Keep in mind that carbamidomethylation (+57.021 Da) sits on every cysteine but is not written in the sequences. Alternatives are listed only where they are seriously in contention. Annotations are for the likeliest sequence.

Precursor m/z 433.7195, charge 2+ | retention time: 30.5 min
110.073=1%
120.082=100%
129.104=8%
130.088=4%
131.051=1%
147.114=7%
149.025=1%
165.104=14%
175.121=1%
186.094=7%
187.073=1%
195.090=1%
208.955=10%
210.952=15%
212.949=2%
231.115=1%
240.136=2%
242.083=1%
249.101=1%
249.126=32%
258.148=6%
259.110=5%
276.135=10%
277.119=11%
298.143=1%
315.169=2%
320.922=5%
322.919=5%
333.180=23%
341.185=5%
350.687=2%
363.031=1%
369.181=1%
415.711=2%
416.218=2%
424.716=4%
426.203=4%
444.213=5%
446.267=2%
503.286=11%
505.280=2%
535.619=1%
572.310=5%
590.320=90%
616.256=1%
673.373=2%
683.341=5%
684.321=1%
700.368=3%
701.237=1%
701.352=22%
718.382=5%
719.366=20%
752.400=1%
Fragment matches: y1 +K 147.11; y3 +GE 333.18; y4 +I 446.27; y5 +G 503.29; y6 +S 590.32; y7 +Q[Deamidated] 719.37; b2 +FQ[Deamidated] 277.12; y1-H2O 129.10; y1-NH3 130.09; y2-H2O 258.15; y3-H2O 315.17; y6-H2O 572.31; y7-H2O 701.35; b2-H2O 259.11; a2 249.13; prec-H2O^2 424.72; int. GE 187.07; imm F 120.08
Ranking:
* FQ[Deamidated]SGIGEK 95%
Modifications: deamidation on Q2
Formula: C38H59N9O14
Calculated mass: 865.4181 Da
Intensity explained: 74%
Precursor neutral mass: 865.424 Da
Residues the ladder does not order: G6-E7

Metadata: The sample comes from Homo sapiens. The digesting enzyme was trypsin. Fragmentation technique: HCD.